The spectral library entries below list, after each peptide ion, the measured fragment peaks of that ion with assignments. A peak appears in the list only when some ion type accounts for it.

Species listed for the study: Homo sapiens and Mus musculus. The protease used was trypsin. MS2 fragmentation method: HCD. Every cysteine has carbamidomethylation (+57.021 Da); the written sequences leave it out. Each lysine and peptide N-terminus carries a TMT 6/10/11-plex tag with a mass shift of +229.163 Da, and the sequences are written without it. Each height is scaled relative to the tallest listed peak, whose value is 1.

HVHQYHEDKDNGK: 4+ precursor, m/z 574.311
110.071|0.829 <Imm-H>, 230.169|0.945 <whole tag>, 266.124|0.116 <int(HQ)>, 302.181|0.213 <b3++>, 339.234|0.180 <a1>, 366.211|0.676 <b4++>, 367.228|0.778 <b1>, 376.274|0.229 <y1>,
433.298|0.274 <y2>, 438.304|0.117 <a2>, 439.232|0.124 <b5-NH3++>, 466.297|1.000 <b2>, 467.588|0.127 <y8+++>, 510.314|0.499 <y5++>, 547.338|0.411 <y3>, 567.829|0.477 <y6++>,
603.356|0.834 <b3>, 623.341|0.140 <y7-H2O++>, 623.845|0.173 <y7-H2O++ M+1>, 632.349|0.790 <y7++>, 638.303|0.150 <b8++>, 662.365|0.182 <y4>, 700.878|0.703 <y8++>, 731.417|0.248 <b4>,
782.411|0.519 <y9++>, 837.927|0.142 <y10-NH3++>, 894.473|0.253 <b5>
P(correct): 99%

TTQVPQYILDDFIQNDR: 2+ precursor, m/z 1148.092
158.092|0.040 <y1-NH3>, 175.119|0.335 <y1>, 226.118|0.224 <int(PQ)>, 230.114|0.047 <int(TQ)>, 230.170|0.350 <whole tag>, 273.119|0.038 <y2-NH3>, 290.146|0.041 <y2>, 303.223|0.130 <a1>,
331.218|0.259 <b1>, 344.147|0.053 <int(LDD)>, 378.130|0.040 <int(DDF)>, 387.162|0.070 <y3-NH3>, 389.182|0.217 <int(PQY)>, 404.190|0.044 <y3>, 404.271|0.077 <a2>, 414.255|0.072 <b2-H2O>,
432.266|0.339 <b2>, 491.215|0.045 <int(LDDF)>, 502.266|0.100 <int(PQYI)>, 515.222|0.048 <y4-NH3>, 532.247|0.053 <y4>, 532.330|0.339 <a3>, 542.313|0.153 <b3-H2O>, 560.324|1.000 <b3>,
631.397|0.240 <a4>, 659.392|0.349 <b4>, 792.399|0.315 <y6>, 884.503|0.049 <b6>, 907.425|0.195 <y7>, 1636.790|0.074 <y13>
P(correct): 99%